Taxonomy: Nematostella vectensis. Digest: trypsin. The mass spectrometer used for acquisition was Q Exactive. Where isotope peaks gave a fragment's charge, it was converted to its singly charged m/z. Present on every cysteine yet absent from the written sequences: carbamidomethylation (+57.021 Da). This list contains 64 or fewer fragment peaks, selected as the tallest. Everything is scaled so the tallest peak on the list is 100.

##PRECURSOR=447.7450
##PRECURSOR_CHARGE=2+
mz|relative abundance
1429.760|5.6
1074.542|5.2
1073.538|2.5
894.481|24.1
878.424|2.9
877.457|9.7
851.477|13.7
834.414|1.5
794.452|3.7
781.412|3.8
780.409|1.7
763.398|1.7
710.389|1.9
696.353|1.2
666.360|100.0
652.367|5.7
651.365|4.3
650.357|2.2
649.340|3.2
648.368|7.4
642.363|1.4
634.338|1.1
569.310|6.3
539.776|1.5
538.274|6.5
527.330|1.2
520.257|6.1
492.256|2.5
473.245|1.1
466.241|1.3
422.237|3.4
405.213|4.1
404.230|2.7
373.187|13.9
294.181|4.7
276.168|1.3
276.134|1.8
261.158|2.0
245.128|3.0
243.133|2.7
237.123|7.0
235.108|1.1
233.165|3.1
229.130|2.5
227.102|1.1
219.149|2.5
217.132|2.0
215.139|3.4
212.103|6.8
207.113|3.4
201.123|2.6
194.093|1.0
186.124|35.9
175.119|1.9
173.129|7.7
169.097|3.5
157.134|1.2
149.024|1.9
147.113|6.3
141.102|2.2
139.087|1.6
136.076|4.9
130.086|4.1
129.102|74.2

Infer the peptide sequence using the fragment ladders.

Converting the precursor at m/z 447.7450 (2+) to neutral mass gives 893.475 Da.

The y-ion series, read from the C-terminus, with a start of 19.018 (water plus a proton):
y1 147.113: +128.095 = K
y2 294.181: +147.068 = F
y3 422.237: +128.056 = Q
y4 569.310: +147.073 = F
y5 666.360: +97.050 = P
y6 794.452: +128.092 = K
How far from the last y ion to MH+? 100.03 = G with the terminal +43.01

b series, read from the N-terminus, starting from a proton (1.007):
b2 229.130: +228.123 = a gap consistent with D + L/I, or E + V
b4 473.245: +244.115 = a gap consistent with F + P, or L/I + M
Difference between MH+ less water and the last b ion: 403.23 = a gap of unknown composition

It matches (+43.01)-GKPFQFK, which is 893.476 Da by calculation.

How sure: 0.85
What each peak is: 129.102: y1-H2O+ | 130.086: y1-NH3+ | 147.113: y1+ | 212.103: b2-NH3+ | 229.130: b2+ | 276.168: y2-H2O+ | 294.181: y2+ | 373.187: int. PFQ | 404.230: y3-H2O+ | 405.213: y3-NH3+ | 422.237: y3+ | 473.245: b4+ | 520.257: int. PFQF | 569.310: y4+ | 649.340: y5-NH3+ | 666.360: y5+ | 794.452: y6+ | 894.481: precursor+